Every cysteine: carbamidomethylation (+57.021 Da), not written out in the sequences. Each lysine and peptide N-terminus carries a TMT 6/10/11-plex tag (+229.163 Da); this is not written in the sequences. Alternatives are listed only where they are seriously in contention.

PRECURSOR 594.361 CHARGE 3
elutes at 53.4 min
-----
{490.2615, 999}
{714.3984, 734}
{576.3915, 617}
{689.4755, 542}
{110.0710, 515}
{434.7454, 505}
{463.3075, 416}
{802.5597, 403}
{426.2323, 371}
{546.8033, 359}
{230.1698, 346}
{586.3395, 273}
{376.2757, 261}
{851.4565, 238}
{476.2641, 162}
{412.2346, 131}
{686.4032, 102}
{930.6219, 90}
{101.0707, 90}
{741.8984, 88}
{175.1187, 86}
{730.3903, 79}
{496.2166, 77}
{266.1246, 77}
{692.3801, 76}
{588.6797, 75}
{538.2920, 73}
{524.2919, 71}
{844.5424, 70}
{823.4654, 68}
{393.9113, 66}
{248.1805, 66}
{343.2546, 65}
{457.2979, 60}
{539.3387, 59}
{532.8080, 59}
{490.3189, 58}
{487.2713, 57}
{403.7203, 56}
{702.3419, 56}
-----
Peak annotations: 376.28 is y(1), 463.31 is y(2), 576.39 is y(3), 689.48 is y(4), 802.56 is y(5), 930.62 is y(6), 343.25 is b(1), 457.30 is b(2), 586.34 is b(3), 714.40 is b(4), 851.46 is b(5), 426.23 is b(5)++, 490.26 is b(6)++, 546.80 is b(7)++, 538.29 is b(7)-NH3++, 686.40 is a(4), 823.47 is a(5), 588.68 is parent-NH3+++, 266.12 is internal-QH, 101.07 is immonium Q, 110.07 is immonium H, 230.17 is whole tag
Sequence: LNEQHQLILSK
Confidence: near certain, 99%
Close rivals: nothing close
Elemental formula: C74[13C]8H139N19[15N]2O22
Theoretical neutral mass: 1780.0613 Da
Share of listed intensity explained: 79%
Cleavages seen: 10 of 10
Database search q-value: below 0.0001
Measured neutral mass: 1780.061 Da
Order not fixed by the main ion series: none

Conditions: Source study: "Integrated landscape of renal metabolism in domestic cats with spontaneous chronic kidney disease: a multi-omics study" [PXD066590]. Taxon: Felis catus. Conditions of this sample: material: kidney medulla. Protease for the digest: trypsin. Instrument used: Orbitrap Fusion Lumos.